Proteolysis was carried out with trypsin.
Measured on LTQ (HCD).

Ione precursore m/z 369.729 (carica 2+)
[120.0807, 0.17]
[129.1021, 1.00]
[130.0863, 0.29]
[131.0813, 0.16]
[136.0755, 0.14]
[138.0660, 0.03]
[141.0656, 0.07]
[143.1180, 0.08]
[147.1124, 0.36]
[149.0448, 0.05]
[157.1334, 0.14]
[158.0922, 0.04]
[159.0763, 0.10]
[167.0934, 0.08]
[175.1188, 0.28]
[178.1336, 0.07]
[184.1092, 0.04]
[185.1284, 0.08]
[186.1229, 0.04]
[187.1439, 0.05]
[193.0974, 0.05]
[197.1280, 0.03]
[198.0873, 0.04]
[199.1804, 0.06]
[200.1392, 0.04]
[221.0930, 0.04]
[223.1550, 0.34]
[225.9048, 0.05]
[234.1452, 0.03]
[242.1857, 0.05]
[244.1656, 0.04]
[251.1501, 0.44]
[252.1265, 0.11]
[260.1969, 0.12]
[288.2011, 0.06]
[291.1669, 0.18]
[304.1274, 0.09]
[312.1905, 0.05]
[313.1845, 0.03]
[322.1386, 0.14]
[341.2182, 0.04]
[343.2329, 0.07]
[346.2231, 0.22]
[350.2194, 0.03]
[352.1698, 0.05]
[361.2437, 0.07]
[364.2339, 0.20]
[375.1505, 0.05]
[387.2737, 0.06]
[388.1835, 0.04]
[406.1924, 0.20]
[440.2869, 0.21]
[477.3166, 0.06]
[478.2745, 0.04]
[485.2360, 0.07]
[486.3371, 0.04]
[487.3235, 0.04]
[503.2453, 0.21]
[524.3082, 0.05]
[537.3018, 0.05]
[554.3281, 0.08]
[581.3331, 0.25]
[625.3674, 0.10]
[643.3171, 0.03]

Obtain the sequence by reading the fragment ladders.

The precursor's neutral mass is 737.443 Da, given m/z 369.729 and charge 2+.

The y series is read from the C-terminus and starts from water plus a proton (19.018):
y1 147.1124: +128.0946 = K
y3 343.2329: +196.1205 = a mass that would fit P + V
y4 440.2869: +97.0540 = P
y5 554.3281: +114.0412 = N
y6 625.3674: +71.0393 = A
The whole peptide (MH+) lies 113.08 above the last y ion, matching L/I

These singly charged ions give only part of the sequence: LANP(196.1205 Da)K. L is written for L/I.

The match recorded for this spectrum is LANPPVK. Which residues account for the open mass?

- PV: calculated 196.121, observed 196.1205
The peptide's calculated mass is 737.444 Da.

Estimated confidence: high
Peak annotations:
129.1021 y1-H2O
147.1124 y1
130.0863 y1-NH3
440.2869 y4
157.1334 a2
625.3674 y6
185.1284 b2
554.3281 y5
343.2329 y3
537.3018 y5-NH3
313.1845 y6++